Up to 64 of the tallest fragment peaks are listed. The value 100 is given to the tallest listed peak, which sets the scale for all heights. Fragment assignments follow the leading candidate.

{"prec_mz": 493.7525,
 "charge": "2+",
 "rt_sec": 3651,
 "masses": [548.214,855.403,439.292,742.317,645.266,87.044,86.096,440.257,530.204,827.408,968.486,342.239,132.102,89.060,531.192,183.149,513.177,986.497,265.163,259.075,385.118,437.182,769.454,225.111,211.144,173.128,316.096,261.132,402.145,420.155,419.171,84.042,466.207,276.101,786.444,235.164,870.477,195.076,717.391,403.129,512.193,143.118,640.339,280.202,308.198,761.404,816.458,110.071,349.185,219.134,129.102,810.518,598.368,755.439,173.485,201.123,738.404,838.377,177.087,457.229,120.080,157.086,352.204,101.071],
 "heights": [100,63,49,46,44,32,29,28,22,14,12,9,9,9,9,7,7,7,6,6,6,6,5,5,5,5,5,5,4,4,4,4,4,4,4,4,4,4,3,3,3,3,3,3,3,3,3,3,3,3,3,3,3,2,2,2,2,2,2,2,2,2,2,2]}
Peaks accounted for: 132.102 y1 +L, 342.239 y3 +PL, 439.292 y4 +P, 276.101 b2 +QM(+15.99), 420.155 b4 +GS, 548.214 b5 +Q, 645.266 b6 +P, 742.317 b7 +P, 855.403 b8 +L, 259.075 b2-17, 316.096 b3-17, 402.145 b4-18, 403.129 b4-17, 530.204 b5-18, 531.192 b5-17, 838.377 b8-17, 101.071 a1, 827.408 a8, 986.497 p, 183.149 internal PL-28, 211.144 internal PL, 308.198 internal PPL, 86.096 imm L/I
Interpretation: QM(+15.99)GSQPPLL
Chance of being right: 0.99
Lower-ranked matches: -
PTMs: oxidation on M2 | Precursor mass error: +0.2 ppm | Backbone bonds with an ion: 6 of 8 | Protein: Transcription factor 7-like 1 (TCF7L1, Q9HCS4) | Position in protein: 534-542 | Protein's organism: Homo sapiens | Residues the ladder does not order: Q1-M2, G3-S4

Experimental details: Origin (species): Homo sapiens. The sample: run type: fraction series; strain: SK-N-MC expressing HLA-A*02:01; material: cells; health: Ewing sarcoma; treatment: untreated; extract: HLA class I peptides (bb7.2 immunoprecipitation); fraction: 10. There was no protease digestion in this experiment. The instrument was Orbitrap Fusion.